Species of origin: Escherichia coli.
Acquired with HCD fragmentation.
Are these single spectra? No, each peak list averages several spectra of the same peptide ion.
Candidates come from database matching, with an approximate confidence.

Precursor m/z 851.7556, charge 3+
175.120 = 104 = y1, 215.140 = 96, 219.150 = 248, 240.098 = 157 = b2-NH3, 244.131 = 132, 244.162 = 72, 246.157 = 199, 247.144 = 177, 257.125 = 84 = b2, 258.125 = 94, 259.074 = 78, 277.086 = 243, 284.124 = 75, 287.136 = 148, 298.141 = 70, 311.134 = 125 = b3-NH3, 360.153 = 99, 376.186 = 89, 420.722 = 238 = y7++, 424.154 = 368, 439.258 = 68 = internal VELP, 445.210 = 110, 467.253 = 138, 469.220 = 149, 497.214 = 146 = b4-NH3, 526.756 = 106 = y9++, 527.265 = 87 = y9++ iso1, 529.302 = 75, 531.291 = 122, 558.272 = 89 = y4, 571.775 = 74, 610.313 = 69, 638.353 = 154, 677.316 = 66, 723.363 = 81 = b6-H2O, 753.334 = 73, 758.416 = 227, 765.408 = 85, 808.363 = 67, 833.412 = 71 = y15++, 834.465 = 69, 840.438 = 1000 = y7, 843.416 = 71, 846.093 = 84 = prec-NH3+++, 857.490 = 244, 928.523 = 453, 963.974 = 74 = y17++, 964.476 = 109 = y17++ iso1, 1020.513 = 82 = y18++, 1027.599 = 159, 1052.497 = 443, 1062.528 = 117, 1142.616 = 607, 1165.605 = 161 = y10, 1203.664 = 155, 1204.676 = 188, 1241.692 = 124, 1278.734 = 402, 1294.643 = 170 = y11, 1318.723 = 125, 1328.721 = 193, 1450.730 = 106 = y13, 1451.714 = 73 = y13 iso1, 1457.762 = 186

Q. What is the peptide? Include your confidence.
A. QQAWLNFSQGVELPDPGKYYGR (confidence 99%)

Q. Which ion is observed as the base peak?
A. m/z 840.438 = y7; the last 7 residues (PGKYYGR), charge 1+.

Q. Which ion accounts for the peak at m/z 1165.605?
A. It is y10 at m/z 1165.605: the last 10 residues (LPDPGKYYGR), charge 1+.

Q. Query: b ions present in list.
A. b2.